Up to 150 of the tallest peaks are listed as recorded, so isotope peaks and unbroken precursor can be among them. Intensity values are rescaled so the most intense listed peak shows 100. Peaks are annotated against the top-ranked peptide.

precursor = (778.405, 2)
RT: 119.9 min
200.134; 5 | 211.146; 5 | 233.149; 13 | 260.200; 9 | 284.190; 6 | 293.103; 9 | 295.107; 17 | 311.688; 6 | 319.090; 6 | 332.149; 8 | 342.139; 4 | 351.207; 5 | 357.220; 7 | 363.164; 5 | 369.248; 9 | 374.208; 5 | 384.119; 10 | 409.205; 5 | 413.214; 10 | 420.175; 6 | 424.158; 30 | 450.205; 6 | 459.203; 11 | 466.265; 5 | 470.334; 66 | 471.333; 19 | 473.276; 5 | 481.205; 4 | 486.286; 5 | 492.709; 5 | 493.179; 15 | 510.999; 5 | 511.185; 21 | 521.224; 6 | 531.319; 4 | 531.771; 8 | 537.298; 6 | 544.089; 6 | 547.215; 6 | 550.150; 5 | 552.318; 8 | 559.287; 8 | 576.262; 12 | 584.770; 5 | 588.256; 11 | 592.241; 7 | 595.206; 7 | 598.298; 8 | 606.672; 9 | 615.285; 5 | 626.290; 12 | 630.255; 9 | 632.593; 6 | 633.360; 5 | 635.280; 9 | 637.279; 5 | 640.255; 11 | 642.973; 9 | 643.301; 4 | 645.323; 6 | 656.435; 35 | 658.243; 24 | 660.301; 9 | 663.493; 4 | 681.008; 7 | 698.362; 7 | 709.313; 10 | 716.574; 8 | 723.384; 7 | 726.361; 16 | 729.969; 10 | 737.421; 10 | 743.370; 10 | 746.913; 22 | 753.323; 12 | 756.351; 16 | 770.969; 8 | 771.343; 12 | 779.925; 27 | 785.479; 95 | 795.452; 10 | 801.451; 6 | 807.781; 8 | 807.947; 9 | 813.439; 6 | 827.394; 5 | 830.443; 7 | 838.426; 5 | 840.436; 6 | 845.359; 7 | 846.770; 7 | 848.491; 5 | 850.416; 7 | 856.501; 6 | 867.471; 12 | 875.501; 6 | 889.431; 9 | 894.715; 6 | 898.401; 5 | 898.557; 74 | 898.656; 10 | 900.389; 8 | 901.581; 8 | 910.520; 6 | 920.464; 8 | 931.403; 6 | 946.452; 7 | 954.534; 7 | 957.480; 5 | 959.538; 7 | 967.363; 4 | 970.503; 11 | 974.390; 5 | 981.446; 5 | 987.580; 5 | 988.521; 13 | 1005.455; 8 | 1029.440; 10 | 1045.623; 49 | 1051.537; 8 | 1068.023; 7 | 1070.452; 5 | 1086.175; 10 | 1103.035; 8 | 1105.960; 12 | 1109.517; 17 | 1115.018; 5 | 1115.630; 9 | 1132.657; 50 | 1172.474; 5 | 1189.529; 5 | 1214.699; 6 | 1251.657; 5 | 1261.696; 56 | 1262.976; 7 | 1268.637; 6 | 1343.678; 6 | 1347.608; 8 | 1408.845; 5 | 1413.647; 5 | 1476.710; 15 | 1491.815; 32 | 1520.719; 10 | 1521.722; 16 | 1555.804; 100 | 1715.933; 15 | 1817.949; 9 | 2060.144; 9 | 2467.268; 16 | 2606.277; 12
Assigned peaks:
| m/z | ion |
|---|---|
| 1555.804 | precursor |
| 785.479 | y7 |
| 898.557 | y8 |
| 470.334 | y4 |
| 1261.696 | y11 |
| 1132.657 | y10 |
| 1045.623 | y9 |
| 656.435 | y6 |
| 424.158 | b3 |
| 658.243 | b5 |
| 511.185 | b4 |
| 471.333 | y4+i |
| 295.107 | b2 |
| 493.179 | b4-H2O |
| 753.323 | b6-H2O |
| 771.343 | b6 |
| 640.255 | b5-H2O |
| 1115.630 | y10-NH3 |
| 630.255 | a5 |
| 260.200 | y2 |
| 900.389 | b7 |
| 211.146 | int(PL) |
Shortlist: {"M[+15.9949]FESFIESVPLLK": 0.99}
Theoretical neutral mass: 1554.8004 Da; Explained intensity: 41%; Bond coverage: 8 of 12; Measured neutral mass: 1554.795 Da; Residues the ladder does not order: M1-F2, S8-V9, P10-L11, L12-K13

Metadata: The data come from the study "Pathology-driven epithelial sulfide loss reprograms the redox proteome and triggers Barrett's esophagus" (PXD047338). Species sampled: Homo sapiens. Conditions of this sample: material: esophageal biopsy. The protease used was trypsin. The measurements were made on timsTOF Pro 2.